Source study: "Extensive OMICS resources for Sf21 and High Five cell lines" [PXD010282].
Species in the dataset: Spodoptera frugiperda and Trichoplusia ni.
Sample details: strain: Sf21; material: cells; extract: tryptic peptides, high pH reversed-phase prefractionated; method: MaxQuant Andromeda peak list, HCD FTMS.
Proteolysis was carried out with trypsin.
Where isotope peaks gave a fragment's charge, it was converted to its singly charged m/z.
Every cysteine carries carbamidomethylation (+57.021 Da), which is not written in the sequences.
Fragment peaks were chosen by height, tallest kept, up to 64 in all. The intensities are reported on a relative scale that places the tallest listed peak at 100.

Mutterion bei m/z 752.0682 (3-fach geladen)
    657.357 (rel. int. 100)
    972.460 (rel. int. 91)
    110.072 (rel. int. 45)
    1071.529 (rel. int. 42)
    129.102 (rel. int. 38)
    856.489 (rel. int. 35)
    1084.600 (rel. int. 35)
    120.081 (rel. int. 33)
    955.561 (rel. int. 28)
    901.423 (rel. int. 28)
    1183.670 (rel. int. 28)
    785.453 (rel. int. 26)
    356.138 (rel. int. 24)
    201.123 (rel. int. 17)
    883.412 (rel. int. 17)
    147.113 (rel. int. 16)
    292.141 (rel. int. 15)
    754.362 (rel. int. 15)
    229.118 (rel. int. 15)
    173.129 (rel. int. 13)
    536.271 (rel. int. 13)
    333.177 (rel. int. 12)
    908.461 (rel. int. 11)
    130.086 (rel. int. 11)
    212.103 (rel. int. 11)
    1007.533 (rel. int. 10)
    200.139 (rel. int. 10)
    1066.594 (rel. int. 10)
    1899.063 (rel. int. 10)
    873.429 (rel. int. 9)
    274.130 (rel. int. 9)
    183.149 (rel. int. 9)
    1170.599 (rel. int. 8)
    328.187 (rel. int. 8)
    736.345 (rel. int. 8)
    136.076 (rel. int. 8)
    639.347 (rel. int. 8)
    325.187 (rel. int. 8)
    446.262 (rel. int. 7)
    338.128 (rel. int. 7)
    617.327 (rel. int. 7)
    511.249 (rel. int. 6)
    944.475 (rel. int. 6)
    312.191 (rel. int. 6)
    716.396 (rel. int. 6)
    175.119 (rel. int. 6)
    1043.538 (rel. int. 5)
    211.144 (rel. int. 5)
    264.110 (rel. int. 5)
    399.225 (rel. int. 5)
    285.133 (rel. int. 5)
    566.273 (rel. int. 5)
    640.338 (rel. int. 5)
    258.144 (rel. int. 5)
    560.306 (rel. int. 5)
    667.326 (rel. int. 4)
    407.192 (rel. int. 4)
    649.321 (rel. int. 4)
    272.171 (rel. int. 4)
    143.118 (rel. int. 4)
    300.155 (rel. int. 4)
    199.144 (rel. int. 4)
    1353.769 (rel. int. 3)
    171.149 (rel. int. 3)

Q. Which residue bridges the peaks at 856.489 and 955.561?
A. The difference is 99.072, which corresponds to valine (V), residue mass 99.068.

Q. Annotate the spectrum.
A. 147.113 (y1 +K), 333.177 (y3 +GE), 446.262 (y4 +I), 560.306 (y5 +N), 657.357 (y6 +P), 785.453 (y7 +K), 856.489 (y8 +A), 955.561 (y9 +V), 1084.600 (y10 +E), 1183.670 (y11 +V), 1353.769 (y13 +AV), 1899.063 (y18), 356.138 (b3 +M[+15.9949]AH), 566.273 (b5 +PI), 667.326 (b6 +T), 754.362 (b7 +S), 901.423 (b8 +F), 972.460 (b9 +A), 1071.529 (b10 +V), 536.271 (b10^2+), 1170.599 (b11 +V), 129.102 (y1-H2O), 130.086 (y1-NH3), 258.144 (y2-H2O), 639.347 (y6-H2O), 1066.594 (y10-H2O), 292.141 (b3-CH4SO), 338.128 (b3-H2O), 736.345 (b7-H2O), 883.412 (b8-H2O), 908.461 (b9-CH4SO), 1007.533 (b10-CH4SO), 873.429 (a8), 1043.538 (a10), 171.149 (int. VV-CO), 183.149 (int. PI-CO), 199.144 (int. VV), 200.139 (int. AK), 201.123 (int. VE-CO), 211.144 (int. PI), 212.103 (int. PN), 229.118 (int. VE), 300.155 (int. EVA), 312.191 (int. PIT), 325.187 (int. PNI), 328.187 (int. VVE), 399.225 (int. PITS), 407.192 (int. TSFA), 511.249 (int. PNIGE), 617.327 (int. PITSFA), 110.072 (imm. H), 120.081 (imm. F)

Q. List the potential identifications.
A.
* M[+15.9949]AHPITSFAVVEVAKPNIGEK (prob. 99%)

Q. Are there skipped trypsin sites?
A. None were missed.

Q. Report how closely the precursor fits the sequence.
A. The calculated m/z equals 752.0682; accordingly, the error equals 0.0 ppm.